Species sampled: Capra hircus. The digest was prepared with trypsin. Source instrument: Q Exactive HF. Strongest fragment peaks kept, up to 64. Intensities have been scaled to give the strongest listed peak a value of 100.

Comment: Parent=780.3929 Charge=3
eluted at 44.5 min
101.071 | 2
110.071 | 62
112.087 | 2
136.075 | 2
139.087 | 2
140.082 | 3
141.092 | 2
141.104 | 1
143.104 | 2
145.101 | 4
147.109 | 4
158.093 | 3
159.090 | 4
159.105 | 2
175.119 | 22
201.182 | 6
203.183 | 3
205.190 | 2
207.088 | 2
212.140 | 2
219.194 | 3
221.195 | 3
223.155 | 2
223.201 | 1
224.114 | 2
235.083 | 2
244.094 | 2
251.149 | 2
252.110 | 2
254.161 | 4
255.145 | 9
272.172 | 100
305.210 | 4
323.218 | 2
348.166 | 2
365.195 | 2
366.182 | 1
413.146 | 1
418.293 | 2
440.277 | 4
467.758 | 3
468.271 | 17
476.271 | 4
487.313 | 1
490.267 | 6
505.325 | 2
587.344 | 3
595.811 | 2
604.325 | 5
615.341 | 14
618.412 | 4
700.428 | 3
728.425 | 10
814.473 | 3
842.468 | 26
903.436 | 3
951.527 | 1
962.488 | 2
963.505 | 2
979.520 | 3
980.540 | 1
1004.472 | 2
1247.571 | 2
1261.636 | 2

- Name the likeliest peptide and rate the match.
  (itraq8)-YFLNHIDQTTTWQDPR
How sure: very strong

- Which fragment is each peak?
  - 101.071: immonium Q
- 110.071: immonium H
- 112.087: immonium R-NH3
- 136.075: immonium Y
- 158.093: y1-NH3
- 159.090: immonium W
- 175.119: y1
- 223.155: internal HI-CO
- 224.114: internal NH-CO
- 244.094: internal DQ
- 251.149: internal HI
- 252.110: internal NH
- 254.161: y2-H2O
- 255.145: y2-NH3
- 272.172: y2
- 305.210: tag ion
- 440.277: a1
- 468.271: b1
- 490.267: b5^2+
- 587.344: a2
- 595.811: b7-NH3^2+
- 604.325: b7^2+
- 615.341: b2
- 700.428: a3
- 728.425: b3
- 814.473: a4
- 842.468: b4
- 903.436: y7
- 951.527: a5
- 962.488: b5-NH3
- 979.520: b5
- 1004.472: y8
- 1247.571: y10

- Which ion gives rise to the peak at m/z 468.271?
  Ion b1 is the peak at m/z 468.271: the first residue (Y), charge 1+.

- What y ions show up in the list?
  y1, y2, y7, y8 and y10.